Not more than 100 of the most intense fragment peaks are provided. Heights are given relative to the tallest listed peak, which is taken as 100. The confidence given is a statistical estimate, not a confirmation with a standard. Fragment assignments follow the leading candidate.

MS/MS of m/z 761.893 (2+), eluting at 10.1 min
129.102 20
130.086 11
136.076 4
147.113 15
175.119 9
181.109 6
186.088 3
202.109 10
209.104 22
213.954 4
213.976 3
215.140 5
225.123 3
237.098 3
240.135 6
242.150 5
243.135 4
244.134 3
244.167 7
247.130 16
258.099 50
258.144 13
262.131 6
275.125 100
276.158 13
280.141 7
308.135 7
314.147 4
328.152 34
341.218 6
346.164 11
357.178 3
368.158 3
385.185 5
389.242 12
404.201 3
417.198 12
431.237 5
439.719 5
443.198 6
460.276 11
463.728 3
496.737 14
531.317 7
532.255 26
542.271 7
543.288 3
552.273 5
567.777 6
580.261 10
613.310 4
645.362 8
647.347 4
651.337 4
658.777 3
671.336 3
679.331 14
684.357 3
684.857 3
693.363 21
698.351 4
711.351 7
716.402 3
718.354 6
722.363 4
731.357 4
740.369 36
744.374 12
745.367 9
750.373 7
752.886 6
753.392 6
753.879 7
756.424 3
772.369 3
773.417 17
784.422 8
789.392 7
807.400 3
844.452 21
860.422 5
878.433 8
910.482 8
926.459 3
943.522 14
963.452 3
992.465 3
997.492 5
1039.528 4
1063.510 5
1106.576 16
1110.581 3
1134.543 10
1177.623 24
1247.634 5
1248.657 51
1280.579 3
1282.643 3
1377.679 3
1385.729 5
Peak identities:
147.113	y1 +K
276.158	y2 +E
389.242	y3 +L
460.276	y4 +A
531.317	y5 +A
645.362	y6 +N
716.402	y7 +A
773.417	y8 +G
844.452	y9 +A
943.522	y10 +V
1106.576	y11 +Y
1177.623	y12 +A
1248.657	y13 +A
1385.729	y14 +H
693.363	y14 2+
275.125	b2 +HH
346.164	b3 +A
417.198	b4 +A
580.261	b5 +Y
679.331	b6 +V
750.373	b7 +A
807.400	b8 +G
404.201	b8 2+
878.433	b9 +A
439.719	b9 2+
992.465	b10 +N
496.737	b10 2+
1063.510	b11 +A
532.255	b11 2+
1134.543	b12 +A
567.777	b12 2+
1247.634	b13 +L
129.102	y1-H2O
130.086	y1-NH3
258.144	y2-H2O
684.357	y14-H2O 2+
684.857	y14-NH3 2+
328.152	b3-H2O
789.392	b8-H2O
860.422	b9-H2O
247.130	a2
651.337	a6
752.886	parent-H2O 2+
753.392	parent-NH3 2+
181.109	HA-CO internal
186.088	AN internal
209.104	HA internal
215.140	LE-CO internal
225.123	LE-H2O internal
243.135	LE internal
280.141	HAA internal
314.147	AGAN internal
136.076	immonium Y
Best hit: HHAAYVAGANAALEK
Reliability: secure, 99%
Modifications: none
Chemical formula: C67H103N21O20
Calculated mass: 1521.7688 Da
Matched intensity: 68%
Observed mass: 1521.771 Da
Order not shown by the fragments: none

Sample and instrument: Peptides were generated by digestion with trypsin. Fragmentation by HCD; spectra measured on Q Exactive HF.